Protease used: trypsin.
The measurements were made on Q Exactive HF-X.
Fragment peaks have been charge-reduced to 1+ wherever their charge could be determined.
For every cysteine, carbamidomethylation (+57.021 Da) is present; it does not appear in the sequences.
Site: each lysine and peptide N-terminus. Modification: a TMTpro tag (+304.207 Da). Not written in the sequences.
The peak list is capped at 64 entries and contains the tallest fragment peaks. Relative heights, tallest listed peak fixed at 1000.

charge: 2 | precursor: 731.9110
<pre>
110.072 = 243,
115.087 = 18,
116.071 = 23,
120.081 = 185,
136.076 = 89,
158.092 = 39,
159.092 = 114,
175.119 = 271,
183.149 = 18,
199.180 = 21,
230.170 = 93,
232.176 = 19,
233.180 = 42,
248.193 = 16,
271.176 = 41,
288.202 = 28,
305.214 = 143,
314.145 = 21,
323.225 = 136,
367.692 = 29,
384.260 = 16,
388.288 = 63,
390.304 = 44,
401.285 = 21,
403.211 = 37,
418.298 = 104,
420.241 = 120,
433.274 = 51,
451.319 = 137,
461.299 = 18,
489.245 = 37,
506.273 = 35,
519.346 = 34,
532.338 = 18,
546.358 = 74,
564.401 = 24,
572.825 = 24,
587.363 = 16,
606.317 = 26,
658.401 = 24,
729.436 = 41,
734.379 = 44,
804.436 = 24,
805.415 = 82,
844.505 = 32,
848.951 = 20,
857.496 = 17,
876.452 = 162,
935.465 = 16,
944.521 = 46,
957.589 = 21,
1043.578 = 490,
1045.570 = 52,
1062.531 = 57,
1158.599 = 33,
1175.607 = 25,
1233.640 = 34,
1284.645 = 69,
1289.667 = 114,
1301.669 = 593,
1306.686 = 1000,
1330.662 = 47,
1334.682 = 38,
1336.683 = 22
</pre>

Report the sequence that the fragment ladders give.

The precursor, m/z 731.9110 with charge state 2+, has neutral mass 1461.807 Da.

Beginning at water plus a proton (19.018), read the y ions from the C-terminus:
y1 175.119: +156.101 = R
y2 288.202: +113.083 = L/I
y3 401.285: +113.083 = L/I
y4 587.363: +186.078 = W
y5 658.401: +71.038 = A
y6 729.436: +71.035 = A
y7 857.496: +128.060 = Q
y8 1043.578: +186.082 = W
From the last y ion up to MH+: 419.24 = D with the terminal +304.21

Reading the b ions from the N-terminus, with a proton (1.007) as the start:
b1 420.241: +419.234 = D with the terminal +304.21
b2 606.317: +186.076 = W
b3 734.379: +128.062 = Q
b4 805.415: +71.036 = A
b5 876.452: +71.037 = A
b6 1062.531: +186.079 = W
b7 1175.607: +113.076 = L/I
Between the last b ion and the whole peptide (MH+ - H2O): 269.20 = possibly L/I + R (order not shown)

It matches DWQAAWLLR, which is 1461.805 Da by calculation. These steps cannot tell L from I.

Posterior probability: 0.99
Peaks accounted for: {"175.12": "y1", "288.20": "y2", "401.29": "y3", "587.36": "y4", "658.40": "y5", "729.44": "y6", "857.50": "y7", "1043.58": "y8", "420.24": "b1", "606.32": "b2", "734.38": "b3", "805.42": "b4", "876.45": "b5", "1062.53": "b6", "1175.61": "b7", "158.09": "y1-NH3", "271.18": "y2-NH3", "384.26": "y3-NH3", "1158.60": "b7-NH3", "159.09": "Imm-W", "305.21": "intact tag"}